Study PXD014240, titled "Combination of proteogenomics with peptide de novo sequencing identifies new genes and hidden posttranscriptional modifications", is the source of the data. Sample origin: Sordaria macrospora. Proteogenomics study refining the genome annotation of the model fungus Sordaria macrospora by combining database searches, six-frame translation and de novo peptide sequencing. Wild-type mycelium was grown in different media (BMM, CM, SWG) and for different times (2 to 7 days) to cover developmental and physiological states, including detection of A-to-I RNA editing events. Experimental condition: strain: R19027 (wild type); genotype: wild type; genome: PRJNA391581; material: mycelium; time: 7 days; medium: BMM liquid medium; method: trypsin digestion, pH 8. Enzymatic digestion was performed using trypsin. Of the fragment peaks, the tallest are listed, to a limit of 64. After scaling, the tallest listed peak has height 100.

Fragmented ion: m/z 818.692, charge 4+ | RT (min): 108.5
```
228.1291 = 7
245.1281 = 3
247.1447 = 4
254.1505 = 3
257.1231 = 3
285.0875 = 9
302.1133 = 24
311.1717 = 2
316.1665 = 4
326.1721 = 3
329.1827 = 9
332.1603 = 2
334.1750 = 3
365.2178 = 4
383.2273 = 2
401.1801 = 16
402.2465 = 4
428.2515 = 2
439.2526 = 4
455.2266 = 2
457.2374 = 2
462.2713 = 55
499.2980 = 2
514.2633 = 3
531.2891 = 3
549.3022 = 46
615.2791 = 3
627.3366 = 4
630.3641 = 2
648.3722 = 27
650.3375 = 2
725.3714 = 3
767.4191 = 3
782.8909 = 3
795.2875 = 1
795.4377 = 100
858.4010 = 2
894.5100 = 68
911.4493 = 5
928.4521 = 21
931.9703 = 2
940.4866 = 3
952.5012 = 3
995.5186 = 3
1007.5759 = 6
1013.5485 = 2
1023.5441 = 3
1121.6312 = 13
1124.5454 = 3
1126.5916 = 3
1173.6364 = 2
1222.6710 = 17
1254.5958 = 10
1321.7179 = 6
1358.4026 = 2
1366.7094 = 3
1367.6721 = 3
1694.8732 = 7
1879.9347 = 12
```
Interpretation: WDVVDNKAPVELTNLNAAVTNLVFVSPFAK (prob. 0.99)
Modifications: none
Chemical formula: C151H235N37O44
Matched intensity: 85%
Cleavages seen: 16 of 29
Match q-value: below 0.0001
Precursor neutral mass: 3270.739 Da
Stretches of unproven order: W1-D2, V4-D5, N6-A8, P9-L12, T13-L15, N16-A17, A18-V19, F28-K30
Peak labels: PF internal 245.1281, VF internal 247.1447, NAA internal 257.1231, b(2) 302.1133, LTN-H2O internal 311.1717, PFA internal 316.1665, PVE internal 326.1721, LTN internal 329.1827, SPF internal 332.1603, FVS internal 334.1750, y(3) 365.2178, b(3) 401.1801, VTNL internal 428.2515, y(8)-NH3++ 439.2526, VDNK internal 457.2374, y(4) 462.2713, y(5)-H2O 531.2891, y(5) 549.3022, b(5) 615.2791, y(6)-H2O 630.3641, y(6) 648.3722, b(13)-H2O++ 725.3714, b(14)-NH3++ 782.8909, y(7) 795.4377, y(8) 894.5100, b(8) 928.4521, b(17)-NH3++ 931.9703, b(17)++ 940.4866, y(9) 1007.5759, y(10) 1121.6312, b(21)-NH3++ 1124.5454, y(11) 1222.6710, b(12) 1366.7094, b(15) 1694.8732, b(17) 1879.9347